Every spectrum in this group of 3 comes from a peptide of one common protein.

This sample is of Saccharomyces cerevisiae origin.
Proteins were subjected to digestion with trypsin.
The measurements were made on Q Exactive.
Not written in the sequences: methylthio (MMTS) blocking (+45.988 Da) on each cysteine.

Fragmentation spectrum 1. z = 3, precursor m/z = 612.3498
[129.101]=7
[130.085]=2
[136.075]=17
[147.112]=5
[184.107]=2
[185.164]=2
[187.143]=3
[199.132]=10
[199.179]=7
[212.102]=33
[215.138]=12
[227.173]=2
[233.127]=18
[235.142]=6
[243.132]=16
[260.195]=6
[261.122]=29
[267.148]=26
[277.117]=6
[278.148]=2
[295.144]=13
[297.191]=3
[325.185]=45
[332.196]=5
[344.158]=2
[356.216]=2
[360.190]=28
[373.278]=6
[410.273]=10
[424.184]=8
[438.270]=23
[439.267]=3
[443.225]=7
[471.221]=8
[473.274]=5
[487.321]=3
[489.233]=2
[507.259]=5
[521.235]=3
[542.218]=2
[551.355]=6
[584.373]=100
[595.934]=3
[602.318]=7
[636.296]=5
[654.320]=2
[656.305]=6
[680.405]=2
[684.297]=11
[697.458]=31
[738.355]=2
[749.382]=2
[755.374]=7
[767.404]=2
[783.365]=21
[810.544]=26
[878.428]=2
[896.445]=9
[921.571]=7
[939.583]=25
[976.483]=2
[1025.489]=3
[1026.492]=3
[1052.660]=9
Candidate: FFEPYVIEILPNILK (confidence 99%)
Peak identities: {"y5": 584.37, "internal LPN": 325.19, "internal PN": 212.10, "y6": 697.46, "internal PY": 261.12, "internal PYV": 360.19, "y7": 810.54, "a2": 267.15, "y8": 939.58, "internal ILPN": 438.27, "b6": 783.37, "internal PY-CO": 233.13, "immonium Y": 136.08, "internal IE": 243.13, "b2": 295.14, "internal IE-CO": 215.14, "b5": 684.30, "b7": 896.45, "y9": 1052.66, "b3": 424.18, "internal IL-CO": 199.18, "internal PYVIE": 602.32, "y8-H2O": 921.57, "a6": 755.37, "y1-H2O": 129.10, "internal FE": 277.12, "y3": 373.28, "a5": 656.31, "y2": 260.20, "internal PYVI": 473.27, "y1": 147.11, "b8 13C": 1026.49, "y4": 487.32, "b8": 1025.49, "y3 2+": 187.14, "b4": 521.24, "internal IEI": 356.22, "internal IL": 227.17, "internal EPYV": 489.23, "internal PN-CO": 184.11, "y1-NH3": 130.09}

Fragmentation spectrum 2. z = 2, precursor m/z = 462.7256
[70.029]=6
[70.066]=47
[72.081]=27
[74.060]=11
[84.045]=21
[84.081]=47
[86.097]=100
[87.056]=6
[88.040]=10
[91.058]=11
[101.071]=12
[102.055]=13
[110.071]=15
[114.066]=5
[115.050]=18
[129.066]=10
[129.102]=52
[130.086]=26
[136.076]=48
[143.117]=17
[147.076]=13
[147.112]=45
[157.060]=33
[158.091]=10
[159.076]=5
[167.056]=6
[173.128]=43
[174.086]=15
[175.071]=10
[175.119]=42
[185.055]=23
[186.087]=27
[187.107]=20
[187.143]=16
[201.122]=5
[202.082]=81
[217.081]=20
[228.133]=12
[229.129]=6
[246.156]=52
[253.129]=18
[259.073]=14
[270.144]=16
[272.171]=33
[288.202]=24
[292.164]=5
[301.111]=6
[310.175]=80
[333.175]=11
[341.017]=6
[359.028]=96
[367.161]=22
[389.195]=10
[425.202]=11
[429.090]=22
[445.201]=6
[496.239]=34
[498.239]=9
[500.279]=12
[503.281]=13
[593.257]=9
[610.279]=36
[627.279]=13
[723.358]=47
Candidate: SNLNADYK (confidence 99%)
Peak identities: {"immonium L/I": 86.10, "b2": 202.08, "y2": 310.18, "y1-H2O": 129.10, "immonium Y": 136.08, "y6": 723.36, "immonium K-NH3": 84.08, "y1": 147.11, "y5": 610.28, "y4": 496.24, "y1-NH3": 130.09, "b2-NH3": 185.06, "a2": 174.09, "y3": 425.20, "immonium D": 88.04, "y5-NH3": 593.26, "immonium N": 87.06, "y2-H2O": 292.16}

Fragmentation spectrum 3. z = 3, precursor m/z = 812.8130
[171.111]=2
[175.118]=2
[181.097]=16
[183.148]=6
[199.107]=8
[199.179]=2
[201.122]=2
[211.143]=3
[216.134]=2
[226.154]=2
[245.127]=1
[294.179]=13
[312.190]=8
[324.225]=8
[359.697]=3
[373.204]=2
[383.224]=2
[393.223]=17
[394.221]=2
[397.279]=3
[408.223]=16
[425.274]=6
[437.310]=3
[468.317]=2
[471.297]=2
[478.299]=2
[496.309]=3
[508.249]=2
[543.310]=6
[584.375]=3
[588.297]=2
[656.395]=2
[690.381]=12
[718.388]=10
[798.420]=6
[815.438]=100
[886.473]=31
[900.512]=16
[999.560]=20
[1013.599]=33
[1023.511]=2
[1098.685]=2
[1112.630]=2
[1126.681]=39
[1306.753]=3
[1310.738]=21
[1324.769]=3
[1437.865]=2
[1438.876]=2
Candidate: KSDVIFPILIPTLLAPPIDAFR (confidence 99%)
Peak identities: {"y7": 815.44, "b10": 1126.68, "b9": 1013.60, "y8": 886.47, "y12": 1310.74, "y9": 999.56, "y3": 393.22, "y7 2+": 408.22, "b8": 900.51, "internal IPT-H2O": 294.18, "b6": 690.38, "y6": 718.39, "b2-NH3": 199.11, "internal PIL": 324.23, "internal IPT": 312.19, "internal LIPT": 425.27, "internal PI-CO": 183.15, "y7-NH3": 798.42, "b5": 543.31, "internal PI": 211.14, "internal PTLLA": 496.31, "b12": 1324.77, "internal PILI": 437.31, "b12-H2O": 1306.75, "y6 2+": 359.70, "b13 13C": 1438.88, "y10": 1112.63, "a10": 1098.69, "b2": 216.13, "b13": 1437.87, "y1": 175.12, "b7 2+": 394.22, "internal IFPI": 471.30, "y4": 508.25, "internal FP": 245.13}

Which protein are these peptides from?
eIF-2-alpha kinase activator GCN1 (GCN1, P33892).